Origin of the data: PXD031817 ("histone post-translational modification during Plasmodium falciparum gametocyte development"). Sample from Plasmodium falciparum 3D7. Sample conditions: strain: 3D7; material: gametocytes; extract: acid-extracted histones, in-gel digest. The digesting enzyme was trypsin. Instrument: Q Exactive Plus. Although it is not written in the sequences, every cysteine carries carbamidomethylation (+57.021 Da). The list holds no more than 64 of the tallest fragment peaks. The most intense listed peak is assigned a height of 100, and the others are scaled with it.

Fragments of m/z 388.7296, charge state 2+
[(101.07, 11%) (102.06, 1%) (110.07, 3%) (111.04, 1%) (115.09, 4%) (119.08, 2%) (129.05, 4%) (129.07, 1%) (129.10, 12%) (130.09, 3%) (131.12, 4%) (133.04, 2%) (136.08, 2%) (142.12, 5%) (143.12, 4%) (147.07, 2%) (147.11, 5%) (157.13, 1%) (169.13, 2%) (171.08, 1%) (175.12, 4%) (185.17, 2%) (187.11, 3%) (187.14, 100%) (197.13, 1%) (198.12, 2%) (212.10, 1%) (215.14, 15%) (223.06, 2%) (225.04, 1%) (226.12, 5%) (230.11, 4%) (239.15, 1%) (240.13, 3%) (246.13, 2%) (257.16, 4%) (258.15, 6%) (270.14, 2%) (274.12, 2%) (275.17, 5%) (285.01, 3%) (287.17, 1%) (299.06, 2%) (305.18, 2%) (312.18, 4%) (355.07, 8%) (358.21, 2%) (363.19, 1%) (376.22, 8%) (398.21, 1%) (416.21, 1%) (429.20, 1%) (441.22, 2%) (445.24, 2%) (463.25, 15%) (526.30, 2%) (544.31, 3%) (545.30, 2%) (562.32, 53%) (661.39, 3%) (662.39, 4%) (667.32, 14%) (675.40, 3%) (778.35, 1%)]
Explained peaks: 147.11 [y1] | 275.17 [y2] | 376.22 [y3] | 463.25 [y4] | 562.32 [y5] | 675.40 [y6] | 215.14 [b2] | 129.10 [y1-H2O] | 130.09 [y1-NH3] | 257.16 [y2-H2O] | 258.15 [y2-NH3] | 358.21 [y3-H2O] | 445.24 [y4-H2O] | 544.31 [y5-H2O] | 197.13 [b2-H2O] | 187.14 [a2] | 212.10 [int. TQ-H2O] | 230.11 [int. TQ] | 101.07 [Imm-Q]
Call: TIVSTQK
Confidence: 0.99
Theoretical neutral mass: 775.4440 Da
Precursor error: +0.9 ppm
Cleavages seen: 6 of 6
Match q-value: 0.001
Protein: 60S ribosomal protein L6, putative (PF3D7_1323100, Q8IE85)
Protein's organism: Plasmodium falciparum